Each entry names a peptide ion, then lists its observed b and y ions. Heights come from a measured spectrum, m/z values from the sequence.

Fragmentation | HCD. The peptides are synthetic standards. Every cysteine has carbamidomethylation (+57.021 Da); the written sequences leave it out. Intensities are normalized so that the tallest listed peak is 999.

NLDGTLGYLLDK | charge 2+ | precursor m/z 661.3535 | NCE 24
147.113,30 (y1);
228.134,679 (b2);
262.140,120 (y2);
343.161,140 (b3);
375.224,90 (y3);
400.183,40 (b4);
488.308,100 (y4);
501.230,80 (b5);
604.332,80 (y11^2);
614.314,50 (b6);
651.371,60 (y5);
671.336,10 (b7);
708.393,390 (y6);
821.477,220 (y7);
834.399,20 (b8);
922.524,80 (y8);
947.483,20 (b9);
979.546,330 (y9);
1060.567,10 (b10);
1094.573,999 (y10)

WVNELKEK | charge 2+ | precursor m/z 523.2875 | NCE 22
147.113,50 (y1);
276.155,50 (y2);
286.155,360 (b2);
380.714,30 (y6^2);
400.198,50 (b3);
404.250,40 (y3);
430.248,40 (y7^2);
517.334,100 (y4);
529.241,50 (b4);
642.325,30 (b5);
646.377,70 (y5);
760.420,999 (y6);
859.488,180 (y7);
899.462,70 (b7)

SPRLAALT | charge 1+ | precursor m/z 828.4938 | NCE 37
185.092,324 (b2);
341.193,999 (b3);
454.277,155 (b4);
525.314,211 (b5);
596.352,535 (b6);
644.409,253 (y6);
709.436,619 (b7);
741.462,197 (y7)

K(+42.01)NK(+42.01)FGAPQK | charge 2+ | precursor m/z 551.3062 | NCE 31
147.113,300 (y1);
275.171,50 (y2);
285.156,350 (b2);
372.224,999 (y3);
409.232,30 (y7^2);
443.261,140 (y4);
455.261,420 (b3);
500.283,420 (y5);
647.351,490 (y6);
659.351,50 (b5);
730.388,210 (b6);
817.457,509 (y7);
931.500,300 (y8)